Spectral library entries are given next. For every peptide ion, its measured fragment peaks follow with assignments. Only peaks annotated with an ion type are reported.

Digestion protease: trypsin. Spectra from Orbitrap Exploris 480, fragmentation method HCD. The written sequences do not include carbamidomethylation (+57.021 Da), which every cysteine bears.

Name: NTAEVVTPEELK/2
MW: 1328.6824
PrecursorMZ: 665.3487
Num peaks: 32
129.102 43 y1-H2O
130.086 17 y1-NH3
147.113 45 y1
173.092 11 int. TA
188.103 51 a2
198.087 20 b2-H2O
199.071 11 b2-NH3
201.087 17 int. AE
201.125 8 int. VT
215.139 22 int. EL-CO
216.098 100 b2
243.136 14 int. EL
260.197 67 y2
270.107 13 b3-NH3
287.135 20 b3
300.155 12 int. AEV
356.148 20 int. PEE
371.231 28 y3-H2O
389.240 26 y3
398.168 12 b4-H2O
416.177 29 b4
457.193 11 int. TPEE
469.232 14 int. PEEL
515.245 9 b5
597.322 8 y5-H2O
615.334 92 y5
716.382 63 y6
815.450 66 y7
914.519 55 y8
1025.546 11 y9-H2O
1043.561 50 y9
1114.594 42 y10
Match probability: 99%

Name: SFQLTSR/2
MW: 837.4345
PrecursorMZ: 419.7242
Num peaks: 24
120.081 39 F immonium
158.092 6 y1-NH3
175.119 46 y1
187.144 2 int. LT-CO
189.087 5 int. TS
197.128 7 int. LT-H2O
207.113 100 a2
214.156 3 int. QL-CO
215.140 2 int. LT
235.107 20 b2
242.149 2 int. QL
245.127 7 y2-NH3
262.151 10 y2
276.132 2 int. FQ
293.669 17 y5-H2O 2+
346.172 3 y3-NH3
363.201 19 y3
458.273 2 y4-H2O
459.259 2 y4-NH3
476.282 40 y4
586.329 7 y5-H2O
587.318 19 y5-NH3
604.341 60 y5
751.411 2 y6
Match probability: 99%

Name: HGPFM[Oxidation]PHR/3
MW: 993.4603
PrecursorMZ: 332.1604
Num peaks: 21
120.081 35 F immonium
156.592 2 y2 2+
158.093 3 y1-NH3
167.094 8 a2
175.119 51 y1
195.087 26 b2
205.118 18 y3 2+
292.140 7 b3
295.152 5 y2-NH3
302.150 7 int. GPF
310.828 46 parent-CH4SO 3+
312.178 19 y2
391.217 3 y3-H2O
392.207 9 y3-NH3
409.230 100 y3
411.214 26 a4
439.208 79 b4
492.266 10 y4-CH4SO
522.244 3 b5-CH4SO
556.264 5 y4
639.333 6 y5-CH4SO
Match probability: 99%

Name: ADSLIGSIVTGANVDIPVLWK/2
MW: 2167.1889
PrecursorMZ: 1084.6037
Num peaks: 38
129.102 5 y1-H2O
147.113 5 y1
173.129 5 int. SL-CO
187.071 5 b2
197.128 6 int. PV
201.123 7 int. SL
213.160 5 int. IV
240.134 7 int. IGS-H2O
256.093 17 b3-H2O
258.145 6 int. IGS
274.103 27 b3
298.139 5 int. DSL-H2O
310.213 13 int. IPV
316.150 6 int. DSL
333.192 22 y2
359.192 12 a4
369.177 30 b4-H2O
387.187 28 b4
446.276 15 y3
472.278 7 a5
496.293 7 int. PVLW
500.269 10 b5
539.279 4 b6-H2O
557.293 4 b6
626.314 17 b7-H2O
642.397 100 y5
739.398 12 b8-H2O
755.483 19 y6
870.508 11 y7
969.580 5 y8
1154.649 7 y10
1211.678 22 y11
1312.727 30 y12
1411.798 29 y13
1524.879 7 y14
1611.909 5 y15
1612.915 6 y15 isotope
1668.943 20 y16
Match probability: 99%